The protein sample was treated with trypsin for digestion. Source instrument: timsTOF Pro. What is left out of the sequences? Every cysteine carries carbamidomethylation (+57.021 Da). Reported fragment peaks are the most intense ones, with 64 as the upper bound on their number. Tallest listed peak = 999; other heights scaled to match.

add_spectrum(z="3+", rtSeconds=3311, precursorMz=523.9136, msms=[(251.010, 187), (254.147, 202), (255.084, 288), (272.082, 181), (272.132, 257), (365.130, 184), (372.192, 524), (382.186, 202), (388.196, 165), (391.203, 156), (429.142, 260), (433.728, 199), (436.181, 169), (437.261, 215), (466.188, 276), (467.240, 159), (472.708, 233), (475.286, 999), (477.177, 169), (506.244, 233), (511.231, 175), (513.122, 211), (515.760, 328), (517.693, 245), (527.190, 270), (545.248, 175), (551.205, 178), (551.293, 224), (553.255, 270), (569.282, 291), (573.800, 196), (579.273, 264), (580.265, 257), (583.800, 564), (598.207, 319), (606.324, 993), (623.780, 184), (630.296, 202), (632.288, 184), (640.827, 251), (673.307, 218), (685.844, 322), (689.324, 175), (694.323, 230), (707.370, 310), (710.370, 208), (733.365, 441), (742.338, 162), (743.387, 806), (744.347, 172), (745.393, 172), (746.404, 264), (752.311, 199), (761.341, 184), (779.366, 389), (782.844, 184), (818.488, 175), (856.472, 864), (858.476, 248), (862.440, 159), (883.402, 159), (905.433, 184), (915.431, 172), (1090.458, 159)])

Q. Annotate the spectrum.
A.
- b3-18, 272.082
- y6^2+, 372.192
- internal LHM, 382.186
- internal SSNF, 436.181
- y4, 475.286
- internal YLHM, 545.248
- b5, 551.205
- y9^2+, 583.800
- y5, 606.324
- y10^2+, 640.827
- y6, 743.387
- y7, 856.472

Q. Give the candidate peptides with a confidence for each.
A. DSSNFYLHMSQLK
Probability: 0.99
Also possible: none in contention

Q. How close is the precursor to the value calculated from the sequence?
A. Computed m/z 523.9171, giving -6.6 ppm error.